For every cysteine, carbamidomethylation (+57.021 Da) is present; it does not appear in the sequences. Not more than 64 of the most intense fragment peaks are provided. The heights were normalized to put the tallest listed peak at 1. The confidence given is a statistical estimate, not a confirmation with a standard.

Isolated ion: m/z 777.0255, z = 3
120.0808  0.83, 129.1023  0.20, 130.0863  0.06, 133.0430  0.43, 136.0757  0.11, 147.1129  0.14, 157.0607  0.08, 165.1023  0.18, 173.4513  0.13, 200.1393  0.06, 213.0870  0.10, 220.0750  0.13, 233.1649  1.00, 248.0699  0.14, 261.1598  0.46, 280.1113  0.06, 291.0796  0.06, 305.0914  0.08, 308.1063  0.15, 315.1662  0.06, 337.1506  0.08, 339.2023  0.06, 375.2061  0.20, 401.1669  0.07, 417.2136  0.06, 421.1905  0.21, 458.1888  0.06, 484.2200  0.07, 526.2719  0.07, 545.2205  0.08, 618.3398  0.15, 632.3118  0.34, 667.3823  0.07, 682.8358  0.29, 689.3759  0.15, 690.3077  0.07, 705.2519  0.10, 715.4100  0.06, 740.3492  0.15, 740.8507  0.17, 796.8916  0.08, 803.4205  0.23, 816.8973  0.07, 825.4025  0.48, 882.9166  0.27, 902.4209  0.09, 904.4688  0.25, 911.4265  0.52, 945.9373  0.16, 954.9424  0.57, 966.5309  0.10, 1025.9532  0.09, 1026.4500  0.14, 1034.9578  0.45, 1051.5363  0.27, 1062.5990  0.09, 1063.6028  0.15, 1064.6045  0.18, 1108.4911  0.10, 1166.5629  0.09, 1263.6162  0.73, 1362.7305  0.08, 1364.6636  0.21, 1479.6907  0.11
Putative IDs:
#1 IFCSGN[Deamidated]GLDTPDFTNASRPMK: 0.99
Calculated monoisotopic mass: 2328.0515 Da
Precursor error: +1.4 ppm
Bond coverage: 18 of 20
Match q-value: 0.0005
Protein match: Phosphate ABC transporter, periplasmic phosphate-binding protein PstS (pstS, A0AA86AQI7)
Location: 67-87
Taxon: Sulfurospirillum multivorans
Measured neutral mass: 2328.055 Da
Fragment annotation:
120.0808  imm(F)
129.1023  y1-18
130.0863  y1-17
133.0430  imm(C(cam))
147.1129  y1
213.0870  internal PD
220.0750  internal CS-28
233.1649  a2
248.0699  internal CS
261.1598  b2
280.1113  internal FC-28
305.0914  internal CSG
308.1063  internal FC
375.2061  y3
401.1669  internal N[Deamidated]GLD
421.1905  b3
526.2719  y9^2
618.3398  y5
632.3118  y11^2
682.8358  y12^2
689.3759  y6
690.3077  y19^3
740.3492  y13^2
740.8507  y13^2 M+1
796.8916  y14^2
803.4205  y7
825.4025  y15^2
882.9166  y16^2
902.4209  y17-18^2
904.4688  y8
911.4265  y17^2
945.9373  y18-18^2
954.9424  y18^2
1025.9532  y19-18^2
1026.4500  y19-18^2 M+1
1034.9578  y19^2
1051.5363  y9
1108.4911  y20^2
1166.5629  y10
1263.6162  y11
1364.6636  y12
1479.6907  y13

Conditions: Species in the dataset: Sulfurospirillum multivorans and Sulfurospirillum cavolei NBRC 109482. Sample details: material: cells; extract: crude extract, short SDS gel cleanup. Digestion of the proteins employed trypsin. Instrument = Orbitrap Fusion; fragmentation = HCD.